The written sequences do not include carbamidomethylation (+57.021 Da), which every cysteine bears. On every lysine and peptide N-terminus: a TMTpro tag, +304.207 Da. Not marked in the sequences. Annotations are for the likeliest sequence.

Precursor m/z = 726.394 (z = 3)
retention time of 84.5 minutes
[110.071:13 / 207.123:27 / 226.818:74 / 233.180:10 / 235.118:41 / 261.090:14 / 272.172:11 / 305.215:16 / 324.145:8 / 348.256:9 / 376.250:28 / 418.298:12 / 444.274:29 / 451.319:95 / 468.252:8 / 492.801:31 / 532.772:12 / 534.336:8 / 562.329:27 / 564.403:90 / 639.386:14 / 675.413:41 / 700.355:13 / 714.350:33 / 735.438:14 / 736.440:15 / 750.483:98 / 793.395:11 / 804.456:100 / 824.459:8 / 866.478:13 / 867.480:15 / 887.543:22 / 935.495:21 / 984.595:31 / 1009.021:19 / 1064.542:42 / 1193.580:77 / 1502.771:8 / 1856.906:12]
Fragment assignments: 804.456 = b4, 750.483 = y3, 451.319 = y1, 564.403 = y2, 1193.580 = b7, 1064.542 = b6, 235.118 = PH internal, 675.413 = b3, 714.350 = b9++, 984.595 = y5, 492.801 = y5++, 444.274 = y4++, 376.250 = b1, 562.329 = b2, 207.123 = PH-CO internal, 887.543 = y4, 935.495 = b5, 305.215 = whole tag, 261.090 = EM internal, 110.071 = imm. H, 348.256 = a1, 534.336 = a2, 324.145 = HW internal, 1502.771 = y9
Peptide candidates:
#1 AWLEMEEPHWLK [confident, 99%]
PTMs: only the fixed ones; Elemental formula: C90[13C]14H155N19[15N]4O25S; Backbone bonds with an ion: 11 of 11; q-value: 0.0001

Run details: The protease used was trypsin. The data come from Orbitrap Fusion Lumos.